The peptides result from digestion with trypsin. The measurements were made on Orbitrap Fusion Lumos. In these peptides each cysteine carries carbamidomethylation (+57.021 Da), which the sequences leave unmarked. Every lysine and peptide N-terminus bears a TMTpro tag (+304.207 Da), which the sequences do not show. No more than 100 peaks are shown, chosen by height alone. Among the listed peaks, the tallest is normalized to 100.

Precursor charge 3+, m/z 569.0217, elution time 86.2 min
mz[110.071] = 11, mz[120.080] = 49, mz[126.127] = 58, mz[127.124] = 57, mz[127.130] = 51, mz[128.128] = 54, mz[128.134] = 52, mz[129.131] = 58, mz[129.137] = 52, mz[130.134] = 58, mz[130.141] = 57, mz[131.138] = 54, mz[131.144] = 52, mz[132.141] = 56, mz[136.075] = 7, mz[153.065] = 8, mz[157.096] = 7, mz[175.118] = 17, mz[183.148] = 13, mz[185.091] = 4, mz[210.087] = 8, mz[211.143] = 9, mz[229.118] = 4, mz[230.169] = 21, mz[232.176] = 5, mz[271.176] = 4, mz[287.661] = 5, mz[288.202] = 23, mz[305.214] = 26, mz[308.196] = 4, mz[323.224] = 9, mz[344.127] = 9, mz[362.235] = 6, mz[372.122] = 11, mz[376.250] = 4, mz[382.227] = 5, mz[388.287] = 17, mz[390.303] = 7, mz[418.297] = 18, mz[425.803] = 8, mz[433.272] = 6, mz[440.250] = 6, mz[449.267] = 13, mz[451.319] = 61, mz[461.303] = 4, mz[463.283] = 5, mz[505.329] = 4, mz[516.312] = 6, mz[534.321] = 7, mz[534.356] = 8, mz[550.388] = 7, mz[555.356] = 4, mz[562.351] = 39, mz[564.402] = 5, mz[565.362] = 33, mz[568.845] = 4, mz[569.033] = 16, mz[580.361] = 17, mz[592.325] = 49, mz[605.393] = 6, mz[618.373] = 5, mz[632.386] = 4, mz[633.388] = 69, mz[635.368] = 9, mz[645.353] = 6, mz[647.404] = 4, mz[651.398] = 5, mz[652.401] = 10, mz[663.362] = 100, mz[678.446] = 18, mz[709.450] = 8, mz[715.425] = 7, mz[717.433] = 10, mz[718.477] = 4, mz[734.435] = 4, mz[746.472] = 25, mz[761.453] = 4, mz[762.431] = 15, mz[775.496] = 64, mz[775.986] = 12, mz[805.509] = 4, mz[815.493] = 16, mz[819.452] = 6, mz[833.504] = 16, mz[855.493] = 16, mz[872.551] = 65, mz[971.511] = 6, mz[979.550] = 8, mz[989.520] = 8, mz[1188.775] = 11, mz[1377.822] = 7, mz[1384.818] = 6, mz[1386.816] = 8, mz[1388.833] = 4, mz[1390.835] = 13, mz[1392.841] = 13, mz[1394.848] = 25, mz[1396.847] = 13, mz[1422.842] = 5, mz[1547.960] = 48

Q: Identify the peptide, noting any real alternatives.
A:
- GSLALSPPLNK, secure

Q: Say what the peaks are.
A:
451.319,y1 +K
565.362,y2 +N
678.446,y3 +L
775.496,y4 +P
872.551,y5 +P
362.235,b1 +G
449.267,b2 +S
562.351,b3 +L
633.388,b4 +A
746.472,b5 +L
833.504,b6 +S
815.493,b6-H2O
534.356,a3
605.393,a4
718.477,a5
805.509,a6
308.196,int(PPL)
305.214,tag ion
126.127,reporter
127.124,reporter
127.130,reporter
128.128,reporter
128.134,reporter
129.131,reporter
129.137,reporter
130.134,reporter
130.141,reporter
131.138,reporter
131.144,reporter
132.141,reporter

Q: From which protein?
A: Intraflagellar transport protein 22 homolog (Ift22, Q9DAI2), residues 132 to 142.

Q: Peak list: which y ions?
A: y1, y2, y3, y4 and y5.